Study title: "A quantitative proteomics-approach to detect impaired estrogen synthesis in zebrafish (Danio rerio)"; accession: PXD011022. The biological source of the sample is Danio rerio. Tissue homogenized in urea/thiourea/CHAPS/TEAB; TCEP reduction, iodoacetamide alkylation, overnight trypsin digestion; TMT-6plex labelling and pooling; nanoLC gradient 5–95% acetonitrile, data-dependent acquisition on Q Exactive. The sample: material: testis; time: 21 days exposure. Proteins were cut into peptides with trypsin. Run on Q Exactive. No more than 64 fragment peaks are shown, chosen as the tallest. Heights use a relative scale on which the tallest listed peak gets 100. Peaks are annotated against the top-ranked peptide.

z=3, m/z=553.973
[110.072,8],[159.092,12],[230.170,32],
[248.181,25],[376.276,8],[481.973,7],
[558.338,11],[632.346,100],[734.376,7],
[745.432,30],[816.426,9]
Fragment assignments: 558.338: y5, 816.426: y7 +EE, 632.346: b4, 745.432: b5 +I, 230.170: cleaved tag
Match: [TMT6plex]-STVDIVEEGVNLR
Certainty: very likely
Could also be: none in contention
Elemental formula: C68[13C]4H123N18[15N]O25
Theoretical neutral mass: 1658.9042 Da
Share of listed intensity explained: 73%
Cleavages seen: 4 of 12
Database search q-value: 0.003
Species: Danio rerio
Neutral mass: 1658.897 Da